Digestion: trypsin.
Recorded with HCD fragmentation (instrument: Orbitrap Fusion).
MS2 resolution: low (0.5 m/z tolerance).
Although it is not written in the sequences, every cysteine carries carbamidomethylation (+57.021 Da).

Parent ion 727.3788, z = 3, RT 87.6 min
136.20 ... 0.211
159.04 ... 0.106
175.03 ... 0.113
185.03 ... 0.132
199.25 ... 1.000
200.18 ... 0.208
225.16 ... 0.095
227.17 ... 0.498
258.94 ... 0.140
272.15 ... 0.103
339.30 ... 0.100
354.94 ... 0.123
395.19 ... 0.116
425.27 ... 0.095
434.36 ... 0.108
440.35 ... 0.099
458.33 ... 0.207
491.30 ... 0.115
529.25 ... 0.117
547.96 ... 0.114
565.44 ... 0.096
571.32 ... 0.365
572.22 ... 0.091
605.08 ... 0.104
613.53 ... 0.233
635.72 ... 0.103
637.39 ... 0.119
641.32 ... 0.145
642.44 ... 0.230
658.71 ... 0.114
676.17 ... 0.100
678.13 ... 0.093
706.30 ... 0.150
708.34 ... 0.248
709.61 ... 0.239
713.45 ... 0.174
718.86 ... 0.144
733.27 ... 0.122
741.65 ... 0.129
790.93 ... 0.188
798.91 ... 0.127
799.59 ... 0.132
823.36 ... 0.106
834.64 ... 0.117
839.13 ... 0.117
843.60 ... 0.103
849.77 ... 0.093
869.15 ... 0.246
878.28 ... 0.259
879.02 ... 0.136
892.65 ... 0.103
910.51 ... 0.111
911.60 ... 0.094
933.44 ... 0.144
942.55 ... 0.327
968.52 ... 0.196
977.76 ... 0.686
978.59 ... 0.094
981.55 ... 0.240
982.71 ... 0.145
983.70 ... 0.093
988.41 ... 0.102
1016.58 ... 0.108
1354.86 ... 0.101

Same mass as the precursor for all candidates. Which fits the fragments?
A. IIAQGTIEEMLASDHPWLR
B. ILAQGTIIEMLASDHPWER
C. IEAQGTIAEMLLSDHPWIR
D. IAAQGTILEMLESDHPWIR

Choice A (IIAQGTIEEMLASDHPWLR). The number of matched b and y ions is 17 for A, 7 for B, 8 for C and 8 for D.

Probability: 0.99
Assigned peaks: immonium W (159.04); y1 (175.03); a2 (199.25); b2 (227.17); y5^2 (354.94); y8^2 (491.30); y9^2 (547.96); y4 (571.32); y4 isotope (572.22); y10^2 (613.53); b12^2 (635.72); y11^2 (678.13); y5 (708.34); y13^2 (798.91); y6 (823.36); y14^2 (849.77); y15^2 (878.28); y7 (910.51); y17^2 (977.76); y8 (981.55); y8 isotope (982.71)